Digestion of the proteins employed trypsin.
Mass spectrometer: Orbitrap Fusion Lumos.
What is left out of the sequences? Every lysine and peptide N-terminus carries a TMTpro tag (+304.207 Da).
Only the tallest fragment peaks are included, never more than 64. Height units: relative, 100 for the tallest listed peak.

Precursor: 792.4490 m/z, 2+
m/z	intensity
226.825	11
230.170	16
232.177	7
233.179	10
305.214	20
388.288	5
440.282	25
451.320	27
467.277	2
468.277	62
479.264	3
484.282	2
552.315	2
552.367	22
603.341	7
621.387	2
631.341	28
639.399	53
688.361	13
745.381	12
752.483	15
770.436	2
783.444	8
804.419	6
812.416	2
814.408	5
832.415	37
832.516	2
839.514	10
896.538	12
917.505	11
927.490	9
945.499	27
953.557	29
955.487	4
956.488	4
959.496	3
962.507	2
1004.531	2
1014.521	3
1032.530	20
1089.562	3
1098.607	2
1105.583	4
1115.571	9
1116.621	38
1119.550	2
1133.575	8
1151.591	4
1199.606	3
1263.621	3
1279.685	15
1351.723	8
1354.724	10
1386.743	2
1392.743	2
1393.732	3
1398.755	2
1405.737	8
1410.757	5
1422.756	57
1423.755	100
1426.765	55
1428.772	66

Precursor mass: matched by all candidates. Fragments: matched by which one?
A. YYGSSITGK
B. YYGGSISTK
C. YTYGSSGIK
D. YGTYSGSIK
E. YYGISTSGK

YYGGSISTK, listed as B.

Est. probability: 99%
Explained peaks: 468.277 b1 | 639.399 y3 | 1116.621 y8 | 832.415 b5 | 953.557 y7 | 631.341 b2 | 945.499 b6 | 451.320 y1 | 440.282 a1 | 552.367 y2 | 305.214 cleaved tag | 1032.530 b7 | 752.483 y4 | 688.361 b3 | 896.538 y6 | 745.381 b4 | 917.505 a6 | 839.514 y5 | 1115.571 b8-H2O | 927.490 b6-H2O | 783.444 prec-H2O²⁺ | 1133.575 b8 | 603.341 a2 | 804.419 a5 | 814.408 b5-H2O | 1105.583 a8 | 1014.521 b7-H2O | 1098.607 y8-H2O | 1004.531 a7 | 621.387 y3-H2O